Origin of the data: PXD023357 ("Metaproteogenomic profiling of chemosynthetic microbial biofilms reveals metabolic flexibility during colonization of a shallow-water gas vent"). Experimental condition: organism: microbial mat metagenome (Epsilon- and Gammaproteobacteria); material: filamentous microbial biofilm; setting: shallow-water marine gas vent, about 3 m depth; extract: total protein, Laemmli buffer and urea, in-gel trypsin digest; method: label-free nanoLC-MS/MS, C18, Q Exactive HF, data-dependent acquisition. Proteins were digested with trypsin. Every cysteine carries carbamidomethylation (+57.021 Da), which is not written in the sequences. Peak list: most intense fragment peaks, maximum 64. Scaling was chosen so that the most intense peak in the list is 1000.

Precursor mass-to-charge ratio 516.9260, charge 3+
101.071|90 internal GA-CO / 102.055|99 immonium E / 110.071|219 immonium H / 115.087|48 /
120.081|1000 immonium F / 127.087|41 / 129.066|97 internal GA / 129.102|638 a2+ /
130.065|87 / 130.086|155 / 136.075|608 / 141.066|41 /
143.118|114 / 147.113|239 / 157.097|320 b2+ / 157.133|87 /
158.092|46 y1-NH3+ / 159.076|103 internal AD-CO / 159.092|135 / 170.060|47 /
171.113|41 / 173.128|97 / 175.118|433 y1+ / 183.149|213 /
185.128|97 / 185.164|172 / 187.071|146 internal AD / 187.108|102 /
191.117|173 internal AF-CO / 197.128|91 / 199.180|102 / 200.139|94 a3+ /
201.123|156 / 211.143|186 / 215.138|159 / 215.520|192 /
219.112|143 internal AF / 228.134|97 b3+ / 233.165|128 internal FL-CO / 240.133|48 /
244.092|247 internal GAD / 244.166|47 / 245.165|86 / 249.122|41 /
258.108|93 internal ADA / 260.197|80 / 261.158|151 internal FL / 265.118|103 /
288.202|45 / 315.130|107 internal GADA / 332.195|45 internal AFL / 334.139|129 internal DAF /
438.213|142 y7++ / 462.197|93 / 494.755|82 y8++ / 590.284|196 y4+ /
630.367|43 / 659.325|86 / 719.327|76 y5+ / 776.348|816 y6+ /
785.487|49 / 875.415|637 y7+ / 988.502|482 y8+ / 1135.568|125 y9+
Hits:
#1 VGADAFLVGEHFMR (0.99)
PTMs: none
Precursor mass error: +0.4 ppm
Share of listed intensity explained: 65%
Cleavages seen: 9 of 13
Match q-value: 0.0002
Measured neutral mass: 1547.756 Da
Order taken from the database: V1-G2, D4-A5, H11-M13